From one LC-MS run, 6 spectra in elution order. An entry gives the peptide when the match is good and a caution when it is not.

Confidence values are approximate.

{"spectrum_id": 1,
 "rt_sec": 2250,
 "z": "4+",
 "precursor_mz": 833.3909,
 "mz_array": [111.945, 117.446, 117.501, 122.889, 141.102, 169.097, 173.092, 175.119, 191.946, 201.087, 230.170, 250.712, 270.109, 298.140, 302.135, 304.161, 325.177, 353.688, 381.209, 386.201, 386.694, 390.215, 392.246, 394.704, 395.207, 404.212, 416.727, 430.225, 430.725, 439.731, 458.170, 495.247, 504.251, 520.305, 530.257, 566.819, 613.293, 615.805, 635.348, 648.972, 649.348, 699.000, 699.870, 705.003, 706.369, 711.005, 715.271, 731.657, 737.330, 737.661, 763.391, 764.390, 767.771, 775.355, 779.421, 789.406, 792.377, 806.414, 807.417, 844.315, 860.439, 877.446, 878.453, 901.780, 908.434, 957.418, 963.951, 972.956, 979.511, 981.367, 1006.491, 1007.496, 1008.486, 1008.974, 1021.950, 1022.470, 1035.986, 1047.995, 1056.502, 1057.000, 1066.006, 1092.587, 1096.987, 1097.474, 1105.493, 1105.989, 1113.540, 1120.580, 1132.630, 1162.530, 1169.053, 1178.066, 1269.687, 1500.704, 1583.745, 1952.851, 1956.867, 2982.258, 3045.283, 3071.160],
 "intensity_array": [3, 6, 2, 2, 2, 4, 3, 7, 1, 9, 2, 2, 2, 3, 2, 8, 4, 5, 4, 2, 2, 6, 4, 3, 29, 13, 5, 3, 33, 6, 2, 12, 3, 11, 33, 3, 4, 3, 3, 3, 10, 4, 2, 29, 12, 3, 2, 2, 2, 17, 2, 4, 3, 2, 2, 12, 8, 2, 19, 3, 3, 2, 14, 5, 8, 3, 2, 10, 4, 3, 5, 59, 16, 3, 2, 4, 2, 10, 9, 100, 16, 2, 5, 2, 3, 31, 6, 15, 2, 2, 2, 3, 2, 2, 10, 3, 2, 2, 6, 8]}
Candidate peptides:
1. [TMTpro]-SQEGTAEIPAEC[Carbamidomethyl]QEEHSK[TMTpro]T[Phospho]PEER: very likely
2. [TMTpro]-SQEGTAEIPAEC[Carbamidomethyl]QEEHS[Phospho]K[TMTpro]TPEER: long shot
Same sequence; the site is what is uncertain.
Peaks accounted for (top candidate): 175.12 -> y1, 304.16 -> y2, 530.26 -> y4, 615.81 -> y7^2, 957.42 -> y12^2, 1021.95 -> y13^2, 1105.99 -> y15^2, 737.66 -> y15^3, 1162.53 -> y16^2, 775.36 -> y16^3, 392.25 -> b1, 520.31 -> b2, 649.35 -> b3, 706.37 -> b4, 807.42 -> b5, 878.45 -> b6, 1007.50 -> b7, 1120.58 -> b8, 613.29 -> y5-H3PO4, 1132.63 -> y7-H3PO4, 566.82 -> y7-H3PO4^2, 1269.69 -> y8-H3PO4, 635.35 -> y8-H3PO4^2, 699.87 -> y9-H3PO4^2, 764.39 -> y10-H3PO4^2, 908.43 -> y12-H3PO4^2, 972.96 -> y13-H3PO4^2, 1057.00 -> y15-H3PO4^2, 1096.99 -> y15-H2O^2, 1097.47 -> y15-NH3^2, 1113.54 -> y16-H3PO4^2, 1178.07 -> y17-H3PO4^2, 789.41 -> b5-H2O, 860.44 -> b6-H2O, 779.42 -> a5, 1092.59 -> a8, 141.10 -> internal-PA-CO, 169.10 -> internal-PA, 173.09 -> internal-TA, 201.09 -> internal-AE, 298.14 -> internal-PAE, 302.14 -> internal-TAE, 458.17 -> internal-PAEC[Carbamidomethyl], 715.27 -> internal-PAEC[Carbamidomethyl]QE

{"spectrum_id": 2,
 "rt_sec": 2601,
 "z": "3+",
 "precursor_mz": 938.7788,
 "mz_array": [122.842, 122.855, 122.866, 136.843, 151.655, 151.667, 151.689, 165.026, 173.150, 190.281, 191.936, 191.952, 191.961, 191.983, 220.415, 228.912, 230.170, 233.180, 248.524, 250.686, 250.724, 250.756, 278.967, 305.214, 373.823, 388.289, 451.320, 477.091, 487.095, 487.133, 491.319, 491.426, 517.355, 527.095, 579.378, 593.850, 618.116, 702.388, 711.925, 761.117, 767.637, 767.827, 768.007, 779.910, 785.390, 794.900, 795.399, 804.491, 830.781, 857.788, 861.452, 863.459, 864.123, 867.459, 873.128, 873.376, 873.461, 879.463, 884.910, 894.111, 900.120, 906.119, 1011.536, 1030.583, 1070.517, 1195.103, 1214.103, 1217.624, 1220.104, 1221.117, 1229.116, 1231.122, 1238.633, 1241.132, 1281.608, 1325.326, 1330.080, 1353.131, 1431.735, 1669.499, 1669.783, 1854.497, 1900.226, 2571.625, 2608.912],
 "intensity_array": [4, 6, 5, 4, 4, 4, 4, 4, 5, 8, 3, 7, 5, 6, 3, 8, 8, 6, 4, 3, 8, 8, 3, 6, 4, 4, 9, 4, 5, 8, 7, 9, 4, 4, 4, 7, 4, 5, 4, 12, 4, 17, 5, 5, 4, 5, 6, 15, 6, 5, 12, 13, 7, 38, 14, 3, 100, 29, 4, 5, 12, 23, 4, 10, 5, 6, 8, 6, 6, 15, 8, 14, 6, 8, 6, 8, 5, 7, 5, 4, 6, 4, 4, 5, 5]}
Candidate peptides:
1. [Acetyl]-SVNS[Phospho]EK[TMTpro]SSS[Phospho]SERPEPQQK[TMTpro]: long shot
2. [Acetyl]-S[Phospho]VNSEK[TMTpro]SSS[Phospho]SERPEPQQK[TMTpro]: long shot
3. [Acetyl]-SVNS[Phospho]EK[TMTpro]SSSS[Phospho]ERPEPQQK[TMTpro]: long shot
4. [Acetyl]-S[Phospho]VNSEK[TMTpro]SSSS[Phospho]ERPEPQQK[TMTpro]: long shot
Same sequence; the site is what is uncertain.
Peaks accounted for (top candidate): 451.32 -> y1, 579.38 -> y2, 804.49 -> y4, 1030.58 -> y6, 593.85 -> y7^2, 785.39 -> y10^2, 779.91 -> y11-H3PO4^2, 906.12 -> precursor-H3PO4^3, 305.21 -> intact tag

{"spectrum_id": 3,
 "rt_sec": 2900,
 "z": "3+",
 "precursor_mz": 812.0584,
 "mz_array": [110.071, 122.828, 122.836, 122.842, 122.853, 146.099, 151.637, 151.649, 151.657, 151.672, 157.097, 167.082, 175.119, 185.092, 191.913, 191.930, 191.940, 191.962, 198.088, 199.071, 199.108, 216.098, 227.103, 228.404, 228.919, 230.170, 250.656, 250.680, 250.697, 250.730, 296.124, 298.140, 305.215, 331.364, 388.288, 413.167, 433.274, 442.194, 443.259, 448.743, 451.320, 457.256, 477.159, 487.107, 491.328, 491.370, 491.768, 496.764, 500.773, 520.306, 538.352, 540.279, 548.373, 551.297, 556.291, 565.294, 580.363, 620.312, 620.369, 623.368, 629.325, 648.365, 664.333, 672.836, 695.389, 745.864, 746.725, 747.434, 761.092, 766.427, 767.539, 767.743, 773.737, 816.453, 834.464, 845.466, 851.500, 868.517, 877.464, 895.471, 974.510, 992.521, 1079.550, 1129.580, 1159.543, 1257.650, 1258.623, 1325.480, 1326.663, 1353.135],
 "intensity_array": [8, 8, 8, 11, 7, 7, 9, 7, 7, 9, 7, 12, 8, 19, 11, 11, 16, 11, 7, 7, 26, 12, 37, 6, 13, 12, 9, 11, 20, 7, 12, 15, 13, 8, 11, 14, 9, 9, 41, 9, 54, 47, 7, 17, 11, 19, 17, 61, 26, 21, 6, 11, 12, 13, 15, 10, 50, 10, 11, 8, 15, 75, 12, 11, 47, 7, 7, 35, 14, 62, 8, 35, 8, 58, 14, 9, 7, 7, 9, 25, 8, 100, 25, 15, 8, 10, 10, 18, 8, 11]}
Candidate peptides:
1. [TMTpro]-GASQVSPS[Phospho]EQSPEADEK[TMTpro]: toss-up
2. [TMTpro]-GASQVS[Phospho]PSEQSPEADEK[TMTpro]: long shot
Same sequence; the site is what is uncertain.
Peaks accounted for (top candidate): 451.32 -> y1, 580.36 -> y2, 695.39 -> y3, 766.43 -> y4, 895.47 -> y5, 992.52 -> y6, 496.76 -> y6^2, 1079.55 -> y7, 540.28 -> y7^2, 433.27 -> b2, 520.31 -> b3, 648.37 -> b4, 747.43 -> b5, 834.46 -> b6, 877.46 -> y5-H2O, 974.51 -> y6-H2O, 816.45 -> b6-H2O, 1129.58 -> b9-H3PO4, 1257.65 -> b10-H3PO4, 620.37 -> a4, 157.10 -> internal-SP-CO, 167.08 -> internal-SP-H2O, 185.09 -> internal-SP, 198.09 -> internal-SQ-H2O, 199.11 -> internal-PE-CO, 216.10 -> internal-SQ, 227.10 -> internal-PE, 298.14 -> internal-PEA, 413.17 -> internal-PEAD, 442.19 -> internal-EQSP, 305.22 -> intact tag

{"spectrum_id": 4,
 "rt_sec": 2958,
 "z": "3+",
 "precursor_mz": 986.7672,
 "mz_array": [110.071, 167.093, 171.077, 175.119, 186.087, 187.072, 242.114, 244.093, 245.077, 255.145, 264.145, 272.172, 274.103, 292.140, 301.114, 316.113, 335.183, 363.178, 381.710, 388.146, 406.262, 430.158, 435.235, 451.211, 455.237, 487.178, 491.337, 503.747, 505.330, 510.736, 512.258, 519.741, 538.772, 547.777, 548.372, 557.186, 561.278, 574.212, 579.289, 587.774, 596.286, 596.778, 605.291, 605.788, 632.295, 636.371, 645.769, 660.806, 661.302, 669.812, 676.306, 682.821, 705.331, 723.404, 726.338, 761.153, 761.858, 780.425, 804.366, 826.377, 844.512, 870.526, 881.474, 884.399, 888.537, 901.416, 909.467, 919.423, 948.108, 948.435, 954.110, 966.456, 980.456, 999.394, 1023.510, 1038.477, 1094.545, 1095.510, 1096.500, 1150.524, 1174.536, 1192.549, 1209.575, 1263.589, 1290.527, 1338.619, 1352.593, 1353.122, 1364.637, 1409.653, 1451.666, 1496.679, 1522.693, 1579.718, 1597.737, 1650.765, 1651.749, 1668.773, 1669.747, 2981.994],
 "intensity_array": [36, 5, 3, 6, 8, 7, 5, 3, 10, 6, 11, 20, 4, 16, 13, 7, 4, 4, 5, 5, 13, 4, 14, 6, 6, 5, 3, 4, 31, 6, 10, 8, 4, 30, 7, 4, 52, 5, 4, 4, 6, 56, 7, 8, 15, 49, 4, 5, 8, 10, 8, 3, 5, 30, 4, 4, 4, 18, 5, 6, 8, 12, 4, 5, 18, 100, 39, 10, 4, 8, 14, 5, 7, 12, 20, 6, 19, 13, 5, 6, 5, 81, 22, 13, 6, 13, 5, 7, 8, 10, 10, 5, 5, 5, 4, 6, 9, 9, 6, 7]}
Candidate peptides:
1. [TMTpro]-TVMSGENADEASTAPGHPQDGS[Phospho]YPR: near certain
Peaks accounted for: 175.12 -> y1, 272.17 -> y2, 435.24 -> y3, 999.39 -> y8, 1290.53 -> y11, 645.77 -> y11^2, 406.26 -> b1, 505.33 -> b2, 636.37 -> b3, 723.40 -> b4, 780.43 -> b5, 909.47 -> b6, 1023.51 -> b7, 1094.55 -> b8, 1209.58 -> b9, 1338.62 -> b10, 1409.65 -> b11, 1496.68 -> b12, 1597.74 -> b13, 1668.77 -> b14, 980.46 -> b17^2, 1150.52 -> b20^2, 255.15 -> y2-NH3, 561.28 -> y5-H3PO4, 676.31 -> y6-H3PO4, 804.37 -> y7-H3PO4, 901.42 -> y8-H3PO4, 451.21 -> y8-H3PO4^2, 1038.48 -> y9-H3PO4, 519.74 -> y9-H3PO4^2, 596.78 -> y11-H3PO4^2, 1263.59 -> y12-H3PO4, 632.30 -> y12-H3PO4^2, 1364.64 -> y13-H3PO4, 682.82 -> y13-H3PO4^2, 1451.67 -> y14-H3PO4, 726.34 -> y14-H3PO4^2, 1522.69 -> y15-H3PO4, 761.86 -> y15-H3PO4^2, 826.38 -> y16-H3PO4^2, 1192.55 -> b9-NH3, 1579.72 -> b13-H2O, 1650.77 -> b14-H2O, 1651.75 -> b14-NH3, 881.47 -> a6, 954.11 -> precursor-H3PO4^3, 186.09 -> internal-NA, 187.07 -> internal-GE, 244.09 -> internal-EN, 245.08 -> internal-DE, 274.10 -> internal-SGE, 292.14 -> internal-PGH, 301.11 -> internal-GEN, 316.11 -> internal-ADE, 363.18 -> internal-HPQ, 388.15 -> internal-SGEN, 430.16 -> internal-ENAD, 110.07 -> imm H

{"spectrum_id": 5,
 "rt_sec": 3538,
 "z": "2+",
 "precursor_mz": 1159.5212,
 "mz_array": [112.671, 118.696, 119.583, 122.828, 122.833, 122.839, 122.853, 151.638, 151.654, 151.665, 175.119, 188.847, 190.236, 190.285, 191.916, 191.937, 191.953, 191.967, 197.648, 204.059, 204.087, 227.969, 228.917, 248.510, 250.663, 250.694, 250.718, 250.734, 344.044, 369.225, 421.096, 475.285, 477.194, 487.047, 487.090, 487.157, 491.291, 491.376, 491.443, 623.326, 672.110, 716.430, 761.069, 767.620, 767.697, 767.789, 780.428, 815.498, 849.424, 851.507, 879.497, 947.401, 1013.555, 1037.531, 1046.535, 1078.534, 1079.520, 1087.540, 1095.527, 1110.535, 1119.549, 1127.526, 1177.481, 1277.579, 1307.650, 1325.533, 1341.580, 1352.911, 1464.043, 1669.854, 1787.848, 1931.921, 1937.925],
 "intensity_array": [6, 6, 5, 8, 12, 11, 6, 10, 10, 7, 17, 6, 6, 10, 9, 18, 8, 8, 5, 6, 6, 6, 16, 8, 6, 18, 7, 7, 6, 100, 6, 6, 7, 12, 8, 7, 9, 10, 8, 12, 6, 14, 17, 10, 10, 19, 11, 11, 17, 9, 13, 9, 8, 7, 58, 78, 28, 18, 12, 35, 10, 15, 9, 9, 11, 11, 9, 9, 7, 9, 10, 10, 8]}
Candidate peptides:
1. [TMTpro]-M[Oxidation]SLQVM[Oxidation]DTEPEGQS[Phospho]PPR: very likely
Peaks accounted for: 175.12 -> y1, 369.23 -> y3, 947.40 -> y8, 1177.48 -> y10, 780.43 -> b4, 879.50 -> b5, 623.33 -> y6-H3PO4, 849.42 -> y8-H3PO4, 1079.52 -> y10-H3PO4, 1341.58 -> y12-H3PO4, 475.29 -> b2-CH4SO, 716.43 -> b4-CH4SO, 815.50 -> b5-CH4SO, 1307.65 -> b9-CH4SO, 1110.54 -> precursor-H3PO4^2, 1127.53 -> precursor-CH4SO^2

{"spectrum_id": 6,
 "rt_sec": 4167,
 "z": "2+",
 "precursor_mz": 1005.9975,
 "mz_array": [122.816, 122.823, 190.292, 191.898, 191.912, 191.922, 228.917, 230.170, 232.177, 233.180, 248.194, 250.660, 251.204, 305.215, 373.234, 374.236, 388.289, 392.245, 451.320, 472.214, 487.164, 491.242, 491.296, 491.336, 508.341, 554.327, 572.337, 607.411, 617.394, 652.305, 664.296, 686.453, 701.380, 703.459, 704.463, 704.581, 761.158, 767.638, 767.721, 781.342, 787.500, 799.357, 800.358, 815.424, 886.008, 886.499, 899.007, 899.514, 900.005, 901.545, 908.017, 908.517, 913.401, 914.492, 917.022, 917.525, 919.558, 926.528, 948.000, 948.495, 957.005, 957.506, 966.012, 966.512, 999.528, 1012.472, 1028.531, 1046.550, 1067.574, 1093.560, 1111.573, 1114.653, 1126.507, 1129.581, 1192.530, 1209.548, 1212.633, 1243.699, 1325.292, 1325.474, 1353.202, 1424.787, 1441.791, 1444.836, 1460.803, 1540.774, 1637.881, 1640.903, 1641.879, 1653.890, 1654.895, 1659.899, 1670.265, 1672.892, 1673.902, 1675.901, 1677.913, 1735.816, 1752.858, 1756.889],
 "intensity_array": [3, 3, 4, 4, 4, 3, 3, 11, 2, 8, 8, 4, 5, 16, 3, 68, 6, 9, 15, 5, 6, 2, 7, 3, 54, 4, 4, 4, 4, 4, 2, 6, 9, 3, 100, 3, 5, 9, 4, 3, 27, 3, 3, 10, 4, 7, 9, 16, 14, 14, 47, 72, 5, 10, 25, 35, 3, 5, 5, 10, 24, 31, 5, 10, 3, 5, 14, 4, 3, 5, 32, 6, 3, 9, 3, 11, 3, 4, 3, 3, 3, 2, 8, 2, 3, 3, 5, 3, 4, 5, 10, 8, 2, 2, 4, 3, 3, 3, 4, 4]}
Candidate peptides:
1. [TMTpro]-S[Phospho]PTENVNT[Phospho]PVGK[TMTpro]: near certain
Peaks accounted for: 451.32 -> y1, 508.34 -> y2, 607.41 -> y3, 704.46 -> y4, 999.53 -> y6, 1212.63 -> y8, 472.21 -> b1, 799.36 -> b4, 913.40 -> b5, 1012.47 -> b6, 1126.51 -> b7, 686.45 -> y4-H2O, 787.50 -> y5-H3PO4, 901.55 -> y6-H3PO4, 1114.65 -> y8-H3PO4, 1243.70 -> y9-H3PO4, 1441.79 -> y11-H3PO4, 572.34 -> b3-H3PO4, 652.31 -> b3-H2O, 701.38 -> b4-H3PO4, 781.34 -> b4-H2O, 815.42 -> b5-H3PO4, 914.49 -> b6-H3PO4, 1028.53 -> b7-H3PO4, 1209.55 -> b8-H3PO4, 957.01 -> precursor-H3PO4^2, 305.22 -> intact tag, 957.51 -> precursor-H3PO4^2+i

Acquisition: Species of origin: Mus musculus. The study characterises knock-in mice carrying a human autism-linked Dyrk1a frameshift mutation (I48K) and tests whether early chronic lithium treatment rescues their phenotypes. Whole-brain phospho-proteomes were compared between wild-type and mutant mice, vehicle- or lithium-treated, at postnatal day 21. Only two fraction runs are deposited, so each run likely holds several conditions. Whole brains snap-frozen, trypsin-digested, fractionated by solid-phase extraction; phosphopeptides enriched by site-specific antibody immunoaffinity (protein A beads); LC-MS/MS on Orbitrap Fusion. Experimental condition: material: whole brain; time: postnatal day 21; extract: phosphopeptide immunoaffinity enrichment. Proteolysis was carried out with trypsin. Fragmentation was carried out by HCD, with Orbitrap Fusion as the instrument.